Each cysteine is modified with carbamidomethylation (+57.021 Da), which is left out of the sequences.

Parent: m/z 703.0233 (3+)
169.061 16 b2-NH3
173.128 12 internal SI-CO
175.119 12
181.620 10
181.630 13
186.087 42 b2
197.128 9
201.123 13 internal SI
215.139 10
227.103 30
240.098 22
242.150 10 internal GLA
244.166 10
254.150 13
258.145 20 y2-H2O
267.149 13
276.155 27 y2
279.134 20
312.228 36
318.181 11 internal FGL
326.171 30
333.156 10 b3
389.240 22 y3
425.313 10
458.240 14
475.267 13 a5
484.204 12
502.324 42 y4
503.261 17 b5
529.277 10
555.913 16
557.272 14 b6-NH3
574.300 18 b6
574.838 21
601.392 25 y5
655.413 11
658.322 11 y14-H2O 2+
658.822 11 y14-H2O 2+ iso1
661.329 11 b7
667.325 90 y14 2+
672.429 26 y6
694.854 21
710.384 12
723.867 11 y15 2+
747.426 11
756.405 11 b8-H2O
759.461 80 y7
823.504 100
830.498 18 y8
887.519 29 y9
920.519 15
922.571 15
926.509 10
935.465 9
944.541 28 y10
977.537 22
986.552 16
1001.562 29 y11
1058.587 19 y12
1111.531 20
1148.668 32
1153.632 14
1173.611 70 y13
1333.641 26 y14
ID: GQFGLASICN[+0.9840]GGGGASAVLIEK (99%)
Modified residues: deamidation on N10
Theoretical neutral mass: 2106.0416 Da
Error: +3.1 ppm
Intensity explained: 56%
Order not shown by the fragments: G1-Q2, G4-L5, E21-K22

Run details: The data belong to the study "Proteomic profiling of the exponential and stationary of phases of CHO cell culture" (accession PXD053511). Taxon: Cricetulus griseus. Sample details: strain: CHO-K1GS (non-antibody producing); material: cell pellet; medium: CD FortiCHO with 4 mM L-glutamine; treatment: cycloheximide before harvest; dose: 100 µg/ml for 5 min; time: 96 h (exponential phase). Proteins were proteolysed with trypsin. Tandem mass spectra were obtained on Orbitrap Eclipse by means of HCD fragmentation.